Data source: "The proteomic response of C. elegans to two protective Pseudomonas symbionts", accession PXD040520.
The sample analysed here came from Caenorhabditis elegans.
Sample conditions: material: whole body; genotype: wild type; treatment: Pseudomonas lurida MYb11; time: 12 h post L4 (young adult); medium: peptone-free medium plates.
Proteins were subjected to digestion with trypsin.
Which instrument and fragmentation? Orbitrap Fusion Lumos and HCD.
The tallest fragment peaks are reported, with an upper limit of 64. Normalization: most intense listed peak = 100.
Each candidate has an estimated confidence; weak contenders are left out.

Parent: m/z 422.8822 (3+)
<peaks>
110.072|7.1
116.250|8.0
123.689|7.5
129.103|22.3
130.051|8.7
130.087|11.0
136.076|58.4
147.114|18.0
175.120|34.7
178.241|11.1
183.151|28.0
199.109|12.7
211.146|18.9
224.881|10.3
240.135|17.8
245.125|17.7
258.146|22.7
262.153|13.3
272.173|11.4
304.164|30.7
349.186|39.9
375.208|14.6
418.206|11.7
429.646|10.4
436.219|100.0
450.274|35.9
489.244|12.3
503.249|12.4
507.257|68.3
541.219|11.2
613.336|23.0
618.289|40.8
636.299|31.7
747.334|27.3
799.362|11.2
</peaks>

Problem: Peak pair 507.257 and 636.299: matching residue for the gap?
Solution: The peaks are 129.042 apart, matching glutamate (E) with residue mass 129.043.

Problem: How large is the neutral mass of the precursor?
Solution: Multiplying (m/z − 1.00728) by 3 gives a neutral mass of 1265.625 Da.

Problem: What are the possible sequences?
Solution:
1. EKPIYEASSSR (99%)

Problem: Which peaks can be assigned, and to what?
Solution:
m/z 136.076: imm(Y)
m/z 175.120: y1
m/z 183.151: internal PI-CO
m/z 211.146: internal PI
m/z 240.135: b2-H2O
m/z 245.125: y2-NH3
m/z 258.146: b2
m/z 262.153: y2
m/z 349.186: y3
m/z 418.206: y4-H2O
m/z 436.219: y4
m/z 450.274: b4-H2O
m/z 489.244: y5-H2O
m/z 503.249: b9(2+)
m/z 507.257: y5
m/z 613.336: b5-H2O
m/z 618.289: y6-H2O
m/z 636.299: y6
m/z 799.362: y7

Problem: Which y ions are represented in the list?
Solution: y1, y2, y3, y4, y5, y6 and y7.

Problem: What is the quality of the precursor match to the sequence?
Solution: Calculation gives m/z 422.8823, hence an error of -0.3 ppm.

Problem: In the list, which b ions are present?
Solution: b2 and b9.